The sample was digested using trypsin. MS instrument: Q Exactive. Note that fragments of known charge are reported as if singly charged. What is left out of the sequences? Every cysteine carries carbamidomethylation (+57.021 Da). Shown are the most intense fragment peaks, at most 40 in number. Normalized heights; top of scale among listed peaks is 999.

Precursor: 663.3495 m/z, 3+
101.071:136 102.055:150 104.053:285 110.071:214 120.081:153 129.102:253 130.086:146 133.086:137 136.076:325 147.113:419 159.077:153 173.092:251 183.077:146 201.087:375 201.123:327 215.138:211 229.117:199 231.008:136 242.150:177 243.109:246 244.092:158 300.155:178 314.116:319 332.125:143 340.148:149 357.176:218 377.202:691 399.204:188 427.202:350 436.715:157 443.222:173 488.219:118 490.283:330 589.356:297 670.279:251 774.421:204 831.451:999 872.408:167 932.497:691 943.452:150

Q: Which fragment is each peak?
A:
147.113,y1 +K
377.202,y3 +TE
490.283,y4 +I
589.356,y5 +V
774.421,y7 +GQ
831.451,y8 +G
932.497,y9 +T
201.087,b2 +EA
332.125,b3 +M
872.408,b8
943.452,b9 +A
129.102,y1-H2O
130.086,y1-NH3
183.077,b2-H2O
314.116,b3-H2O
427.202,b4-H2O
670.279,b6-H2O
102.055,a1
173.092,a2
159.077,internal TG
201.123,internal DI-CO
215.138,internal LT
229.117,internal DI
242.150,internal LQ
243.109,internal GGQ
244.092,internal QD
300.155,internal DIA
357.176,internal LQD
101.071,imm(Q)
104.053,imm(M)

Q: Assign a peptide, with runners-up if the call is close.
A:
1. EAMLQDIAALTGGQVITEK (confidence 99%)

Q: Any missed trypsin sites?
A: Missed sites: 0.

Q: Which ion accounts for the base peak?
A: The ion y8 accounts for m/z 831.451: the last 8 residues (GGQVITEK), charge 1+.